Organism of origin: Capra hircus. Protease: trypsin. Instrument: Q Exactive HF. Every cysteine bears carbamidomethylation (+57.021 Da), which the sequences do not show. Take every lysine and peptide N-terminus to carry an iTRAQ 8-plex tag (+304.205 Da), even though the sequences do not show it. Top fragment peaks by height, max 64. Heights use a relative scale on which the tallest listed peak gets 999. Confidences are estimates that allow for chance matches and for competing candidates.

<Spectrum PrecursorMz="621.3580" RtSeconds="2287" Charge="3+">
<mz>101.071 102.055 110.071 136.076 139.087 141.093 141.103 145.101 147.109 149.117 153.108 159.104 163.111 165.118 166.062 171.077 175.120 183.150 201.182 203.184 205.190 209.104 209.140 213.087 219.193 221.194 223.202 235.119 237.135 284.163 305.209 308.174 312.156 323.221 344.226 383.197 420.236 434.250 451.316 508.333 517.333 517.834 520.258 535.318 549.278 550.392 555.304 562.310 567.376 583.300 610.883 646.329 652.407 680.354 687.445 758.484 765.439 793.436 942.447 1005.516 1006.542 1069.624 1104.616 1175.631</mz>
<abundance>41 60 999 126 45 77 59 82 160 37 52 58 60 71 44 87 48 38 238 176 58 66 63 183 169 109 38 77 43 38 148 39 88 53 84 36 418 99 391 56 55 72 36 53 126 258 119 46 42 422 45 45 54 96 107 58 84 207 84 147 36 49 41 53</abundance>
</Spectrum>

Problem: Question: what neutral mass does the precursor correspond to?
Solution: By the relation M = (m/z − 1.00728) × 3, M is 1861.052 Da.

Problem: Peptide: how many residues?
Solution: Its length is 11 residues.

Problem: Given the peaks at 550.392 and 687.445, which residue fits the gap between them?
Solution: Here the gap is 137.053, a match for histidine (H) with its residue mass of 137.059.

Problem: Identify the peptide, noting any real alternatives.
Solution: DYPLPDVAHVK, very high

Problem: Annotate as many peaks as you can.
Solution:
110.071 → imm. H
136.076 → imm. Y
209.104 → int(AH)
209.140 → int(HV-28)
213.087 → int(PD)
237.135 → int(HV)
305.209 → cleaved tag
308.174 → int(VAH)
312.156 → int(PDV)
344.226 → y3(2+)
420.236 → b1
451.316 → y1
535.318 → y7(2+)
550.392 → y2
555.304 → a2
583.300 → b2
680.354 → b3
687.445 → y3
758.484 → y4
765.439 → a4
793.436 → b4
1005.516 → b6
1069.624 → y7
1175.631 → b8

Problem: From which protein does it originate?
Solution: Cytochrome c oxidase subunit 4 isoform 1, mitochondrial (A0A8C2REI7), residues 181 to 191 (not unique: other genes encoding it, 7).

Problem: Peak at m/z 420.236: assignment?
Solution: mz=420.236; ion=b1; description=the first residue (D), charge 1+

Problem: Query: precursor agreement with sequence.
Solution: The expected m/z is 621.3592, making the error -2.0 ppm.